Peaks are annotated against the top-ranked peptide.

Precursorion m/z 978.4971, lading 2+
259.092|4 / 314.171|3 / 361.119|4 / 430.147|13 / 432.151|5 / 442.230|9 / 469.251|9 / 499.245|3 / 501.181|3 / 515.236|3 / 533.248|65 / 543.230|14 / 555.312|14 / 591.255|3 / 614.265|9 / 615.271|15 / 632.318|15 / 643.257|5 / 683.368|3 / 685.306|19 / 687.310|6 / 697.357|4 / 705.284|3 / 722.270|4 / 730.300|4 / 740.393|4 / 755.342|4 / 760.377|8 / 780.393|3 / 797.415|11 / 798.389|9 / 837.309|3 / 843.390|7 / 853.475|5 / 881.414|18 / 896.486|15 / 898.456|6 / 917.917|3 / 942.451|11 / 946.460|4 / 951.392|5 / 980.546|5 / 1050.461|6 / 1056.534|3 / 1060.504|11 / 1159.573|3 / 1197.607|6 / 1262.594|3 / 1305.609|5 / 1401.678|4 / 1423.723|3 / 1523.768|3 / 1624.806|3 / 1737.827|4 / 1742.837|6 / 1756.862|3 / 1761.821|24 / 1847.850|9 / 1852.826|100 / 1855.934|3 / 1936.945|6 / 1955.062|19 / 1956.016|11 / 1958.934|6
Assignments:
* 533.248 = y4
* 632.318 = y5
* 760.377 = y6
* 946.460 = y7
* 1060.504 = y8
* 1159.573 = y9
* 1401.678 = y11
* 314.171 = b3
* 442.230 = b4
* 555.312 = b5
* 683.368 = b6
* 797.415 = b7
* 896.486 = b8
* 1423.723 = b12
* 469.251 = y4-CH4SO
* 515.236 = y4-H2O
* 780.393 = b7-NH3
Ranked matches:
- (ac)-SALQIQNVNWQVPM(ox)NR: 0.99
Monoisotopic mass: 1954.9683 Da
Intensity explained: 30%
Bond coverage: 10 of 15
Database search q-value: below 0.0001
Source protein: Protein-glutamine gamma-glutamyltransferase E (Tgm3, Q08189)
Protein positions: 2-17
Taxon: Mus musculus

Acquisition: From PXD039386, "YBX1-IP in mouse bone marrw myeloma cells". Sample from Mus musculus. Cell lysis, YBX1 immunoprecipitation, SDS-PAGE, in-gel reduction (DTT), alkylation (iodoacetamide) and trypsin digestion, peptide extraction with acetonitrile/formic acid; LC-MS/MS on Q Exactive HF. Recorded for this sample: material: bone marrow myeloma cells; treatment: immunoprecipitation with anti-YBX1 antibody; extract: YBX1 immunoprecipitate, in-gel trypsin digest. Protease for the digest: trypsin. The measurements used Q Exactive HF as the mass spectrometer and CID for fragmentation.